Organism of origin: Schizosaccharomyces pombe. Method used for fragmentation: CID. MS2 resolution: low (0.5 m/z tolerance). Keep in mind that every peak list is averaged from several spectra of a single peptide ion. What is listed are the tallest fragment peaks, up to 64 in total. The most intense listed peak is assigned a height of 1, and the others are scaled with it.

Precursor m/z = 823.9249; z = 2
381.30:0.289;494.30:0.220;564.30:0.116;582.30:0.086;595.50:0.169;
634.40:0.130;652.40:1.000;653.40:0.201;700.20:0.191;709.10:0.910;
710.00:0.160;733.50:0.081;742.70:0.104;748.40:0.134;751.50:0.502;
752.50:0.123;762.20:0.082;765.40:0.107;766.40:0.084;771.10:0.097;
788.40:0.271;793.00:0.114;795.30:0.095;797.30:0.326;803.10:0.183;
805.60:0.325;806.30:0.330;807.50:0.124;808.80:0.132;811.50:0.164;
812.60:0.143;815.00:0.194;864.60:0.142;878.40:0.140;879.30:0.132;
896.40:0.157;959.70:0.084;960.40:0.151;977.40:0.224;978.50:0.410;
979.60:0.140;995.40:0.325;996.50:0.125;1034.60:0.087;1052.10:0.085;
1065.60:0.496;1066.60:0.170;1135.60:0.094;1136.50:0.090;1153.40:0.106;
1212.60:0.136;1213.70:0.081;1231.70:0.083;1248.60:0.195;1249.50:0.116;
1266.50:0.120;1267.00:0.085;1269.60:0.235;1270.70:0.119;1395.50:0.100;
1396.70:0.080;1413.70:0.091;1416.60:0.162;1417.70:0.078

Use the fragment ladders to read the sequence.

The precursor, m/z 823.9249 with charge state 2+, has neutral mass 1645.835 Da.

For the y series, read from the C-terminus and start from water plus a proton (19.018):
y ion 381.30: +362.28 = unidentified residues
y ion 494.30: +113.00 = L/I
y ion 595.50: +101.20 = T
y ion 652.40: +56.90 = G
y ion 751.50: +99.10 = V
y ion 864.60: +113.10 = L/I
y ion 978.50: +113.90 = N
y ion 1065.60: +87.10 = S
y ion 1212.60: +147.00 = F
y ion 1269.60: +57.00 = G
y ion 1416.60: +147.00 = F
Interval from the last y ion to the full peptide (MH+): 230.24 = possibly D + D, or E + T, or M + V

Beginning at a proton (1.007), read the b ions from the N-terminus:
b ion 582.30: +581.29 = unidentified residues
b ion 896.40: +314.10 = possibly K/Q + W
b ion 995.40: +99.00 = V
b ion 1153.40: +158.00 = possibly A + S, or G + T
b ion 1266.50: +113.10 = L/I
b ion 1413.70: +147.20 = F
MH+ less water exceeds the last b ion by 215.13, corresponding to possibly K/Q + S, or N + T

Reading, N- to C-terminus: (230.24 Da)FGFSNLVGTLF(215.13 Da) (unresolved stretches are given as masses). L = Leu or Ile.

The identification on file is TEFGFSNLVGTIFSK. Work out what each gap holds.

230.24 Da is TE, whose residues add up to 230.090.
215.13 Da is SK, whose residues add up to 215.127.
Its calculated mass is 1645.835 Da, and the precursor gives 1645.835.

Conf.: confident, 99%
Annotated peaks: 652.40 -> y6; 709.10 -> y13++; 751.50 -> y7; 1065.60 -> y10; 978.50 -> y9; 995.40 -> b9; 381.30 -> y3; 1269.60 -> y12; 977.40 -> b9-H2O; 494.30 -> y4; 653.40 -> y6 M+1; 1248.60 -> b12-H2O; 815.00 -> prec-H2O++; 1066.60 -> y10 M+1; 595.50 -> y5; 1416.60 -> y13; 896.40 -> b8; 864.60 -> y8; 979.60 -> y9 M+1; 878.40 -> b8-H2O; 1212.60 -> y11; 634.40 -> y6-H2O; 996.50 -> b9 M+1; 752.50 -> y7 M+1; 1266.50 -> b12; 1270.70 -> y12 M+1; 564.30 -> b5-H2O; 1249.50 -> b12-H2O M+1; 765.40 -> b7-H2O; 1153.40 -> b11; 1135.60 -> b11-H2O; 1413.70 -> b13; 1034.60 -> b10-H2O; 582.30 -> b5; 1213.70 -> y11 M+1; 1417.70 -> y13 M+1